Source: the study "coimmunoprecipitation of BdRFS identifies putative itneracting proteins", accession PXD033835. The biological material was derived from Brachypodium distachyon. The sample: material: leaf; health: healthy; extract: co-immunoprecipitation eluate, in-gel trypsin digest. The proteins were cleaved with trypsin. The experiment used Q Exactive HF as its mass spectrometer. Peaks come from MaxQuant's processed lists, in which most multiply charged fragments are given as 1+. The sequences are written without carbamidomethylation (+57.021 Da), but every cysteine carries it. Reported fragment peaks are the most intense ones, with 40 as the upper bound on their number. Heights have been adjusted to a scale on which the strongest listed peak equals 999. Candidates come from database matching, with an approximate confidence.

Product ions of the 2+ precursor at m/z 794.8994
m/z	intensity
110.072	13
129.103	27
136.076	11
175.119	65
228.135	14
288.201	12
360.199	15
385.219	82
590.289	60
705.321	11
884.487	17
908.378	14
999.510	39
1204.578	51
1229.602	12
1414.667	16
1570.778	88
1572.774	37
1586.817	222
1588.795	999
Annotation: 175.119: y1 +R, 360.199: y3 +AN, 590.289: y5 +TE, 705.321: y6 +N[+0.9840], 1204.578: y11, 385.219: b3 +RLD, 884.487: b8, 999.510: b9 +N[+0.9840], 1229.602: b11 +TE, 1588.795: parent
Suggested sequence: RLDSIGLEN[+0.9840]TEANR
Estimated confidence: high, 90%
Elemental formula: C64H109N21O26 | Theoretical neutral mass: 1587.7853 Da | Mass error: -0.6 ppm | Intensity explained: 75% | Bonds covered: 5 of 13 | Source protein: Fructose-bisphosphate aldolase (LOC100836194, I1IN47) | Taxon: Brachypodium distachyon | Measured neutral mass: 1587.784 Da